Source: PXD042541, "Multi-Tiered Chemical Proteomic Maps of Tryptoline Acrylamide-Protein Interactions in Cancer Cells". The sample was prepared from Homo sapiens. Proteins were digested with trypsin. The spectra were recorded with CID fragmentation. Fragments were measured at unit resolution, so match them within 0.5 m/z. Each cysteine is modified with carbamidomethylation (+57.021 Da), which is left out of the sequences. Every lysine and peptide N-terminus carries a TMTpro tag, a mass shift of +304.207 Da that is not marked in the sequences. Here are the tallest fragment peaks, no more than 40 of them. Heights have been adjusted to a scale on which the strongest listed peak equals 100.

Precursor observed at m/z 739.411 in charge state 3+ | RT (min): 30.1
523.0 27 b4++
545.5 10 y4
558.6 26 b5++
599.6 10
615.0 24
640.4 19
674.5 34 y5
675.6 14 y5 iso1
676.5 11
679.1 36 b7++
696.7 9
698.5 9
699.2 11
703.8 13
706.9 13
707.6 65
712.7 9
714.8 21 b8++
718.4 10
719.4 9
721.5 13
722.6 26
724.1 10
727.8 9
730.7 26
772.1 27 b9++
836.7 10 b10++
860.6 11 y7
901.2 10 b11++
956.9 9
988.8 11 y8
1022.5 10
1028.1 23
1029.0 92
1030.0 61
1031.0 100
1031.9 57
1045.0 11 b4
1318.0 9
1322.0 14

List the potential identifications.
KSGYAIQADEEQLR
Est. probability: 0.99

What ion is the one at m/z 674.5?
What appears at m/z 674.5 is y5, namely the last 5 residues (EEQLR), charge 1+.

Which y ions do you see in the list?
y4, y5, y7 and y8.

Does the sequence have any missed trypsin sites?
Uncut after K1; total 1.

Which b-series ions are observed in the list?
b4, b5, b7, b8, b9, b10 and b11.